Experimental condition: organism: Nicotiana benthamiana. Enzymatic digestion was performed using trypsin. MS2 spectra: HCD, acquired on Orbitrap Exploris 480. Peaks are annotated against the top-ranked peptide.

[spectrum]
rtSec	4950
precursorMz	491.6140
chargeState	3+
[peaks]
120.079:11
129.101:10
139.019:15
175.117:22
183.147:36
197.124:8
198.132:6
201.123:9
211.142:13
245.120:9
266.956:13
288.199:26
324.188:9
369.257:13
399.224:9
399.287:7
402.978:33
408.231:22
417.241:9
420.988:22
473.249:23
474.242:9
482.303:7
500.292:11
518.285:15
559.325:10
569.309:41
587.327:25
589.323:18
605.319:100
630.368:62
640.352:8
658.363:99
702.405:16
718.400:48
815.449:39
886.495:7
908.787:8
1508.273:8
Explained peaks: 120.079 [b2-NH3^2], 175.117 [y1], 183.147 [int(PL-CO)], 201.123 [int(LS)], 211.142 [int(PL)], 288.199 [y2], 369.257 [b3], 399.224 [y7-H2O^2], 408.231 [y7^2], 417.241 [y3], 500.292 [b4], 518.285 [y4], 569.309 [b5-H2O], 587.327 [b5], 605.319 [y5], 630.368 [a6], 640.352 [b6-H2O], 658.363 [b6], 718.400 [y6], 815.449 [y7], 886.495 [y8]
Assignment: RVIMSAPLSTELR (very strong, 99%)
Modified residues: none | Monoisotopic mass: 1471.8181 Da | Share of listed intensity explained: 73% | Cleavages seen: 10 of 12 | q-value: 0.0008 | Neutral mass: 1471.820 Da